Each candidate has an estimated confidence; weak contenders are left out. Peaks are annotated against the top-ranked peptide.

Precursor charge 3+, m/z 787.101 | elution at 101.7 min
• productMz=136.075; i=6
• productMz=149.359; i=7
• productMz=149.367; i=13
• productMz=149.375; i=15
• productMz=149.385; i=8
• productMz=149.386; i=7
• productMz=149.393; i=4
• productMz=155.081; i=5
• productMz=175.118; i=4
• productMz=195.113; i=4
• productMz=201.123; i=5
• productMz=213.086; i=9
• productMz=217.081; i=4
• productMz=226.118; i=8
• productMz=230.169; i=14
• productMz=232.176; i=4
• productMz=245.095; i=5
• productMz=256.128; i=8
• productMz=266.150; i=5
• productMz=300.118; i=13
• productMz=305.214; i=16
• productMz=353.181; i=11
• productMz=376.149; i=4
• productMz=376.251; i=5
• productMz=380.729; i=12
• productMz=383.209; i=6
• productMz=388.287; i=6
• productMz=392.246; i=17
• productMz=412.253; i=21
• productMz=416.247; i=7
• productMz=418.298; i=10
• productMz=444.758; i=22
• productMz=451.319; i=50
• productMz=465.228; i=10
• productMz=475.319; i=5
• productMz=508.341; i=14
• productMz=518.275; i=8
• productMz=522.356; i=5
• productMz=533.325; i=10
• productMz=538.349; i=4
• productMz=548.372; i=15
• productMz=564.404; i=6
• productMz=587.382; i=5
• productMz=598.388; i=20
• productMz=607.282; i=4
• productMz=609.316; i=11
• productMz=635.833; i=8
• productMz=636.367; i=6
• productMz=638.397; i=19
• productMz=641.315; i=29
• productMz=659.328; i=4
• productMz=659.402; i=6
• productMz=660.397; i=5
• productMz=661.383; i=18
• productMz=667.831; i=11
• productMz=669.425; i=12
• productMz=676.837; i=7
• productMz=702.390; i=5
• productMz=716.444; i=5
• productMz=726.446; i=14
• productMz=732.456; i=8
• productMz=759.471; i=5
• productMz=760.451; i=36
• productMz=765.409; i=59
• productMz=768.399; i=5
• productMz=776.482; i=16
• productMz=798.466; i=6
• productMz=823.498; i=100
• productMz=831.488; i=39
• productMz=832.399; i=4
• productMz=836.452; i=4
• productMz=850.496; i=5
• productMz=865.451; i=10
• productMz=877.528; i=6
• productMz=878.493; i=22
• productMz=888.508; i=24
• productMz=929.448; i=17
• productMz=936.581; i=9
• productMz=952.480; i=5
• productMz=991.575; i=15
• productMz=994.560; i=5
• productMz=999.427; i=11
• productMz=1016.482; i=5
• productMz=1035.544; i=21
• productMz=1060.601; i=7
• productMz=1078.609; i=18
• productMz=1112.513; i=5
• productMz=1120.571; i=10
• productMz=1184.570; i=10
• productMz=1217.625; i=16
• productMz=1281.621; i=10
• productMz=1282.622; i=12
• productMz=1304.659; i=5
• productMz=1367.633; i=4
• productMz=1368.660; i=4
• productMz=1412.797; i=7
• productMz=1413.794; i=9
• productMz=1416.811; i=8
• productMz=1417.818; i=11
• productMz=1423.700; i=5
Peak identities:
PGA internal: 226.118
intact tag: 305.214
y5^2: 412.253
b1: 418.298
y1: 451.319
b2: 533.325
y2: 598.388
b3: 661.383
y3: 669.425
y4: 726.446
a4: 732.456
b4: 760.451
y5: 823.498
b5: 831.488
b6: 888.508
y6: 936.581
b7: 1035.544
b11: 1423.700
Candidate: (tmtpro)-LDQVAGM(ox)SETALPGAFK(tmtpro)
Est. probability: 0.99
Other possibilities: none in contention
Mods: a TMTpro tag on the N-terminus, oxidation on M7 and a TMTpro tag on K17 | Theoretical neutral mass: 2358.2750 Da | Intensity explained: 36% | Bonds covered: 13 of 16 | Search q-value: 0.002 | Observed mass: 2358.281 Da | Peptide ends: one end was not made by the enzyme | Order not fixed by the main ion series: S8-A11

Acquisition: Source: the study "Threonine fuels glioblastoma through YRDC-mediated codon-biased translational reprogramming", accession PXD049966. In terms of species, the sample is from Homo sapiens. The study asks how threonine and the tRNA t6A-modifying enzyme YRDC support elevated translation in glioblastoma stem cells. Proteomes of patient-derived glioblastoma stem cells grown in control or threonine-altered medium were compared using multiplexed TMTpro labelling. Recorded for this sample: strain: GSC456; material: glioblastoma stem cells; health: glioblastoma; fraction: 04. Digestion protease: trypsin. Acquisition details: instrument Orbitrap Fusion Lumos, fragmentation HCD.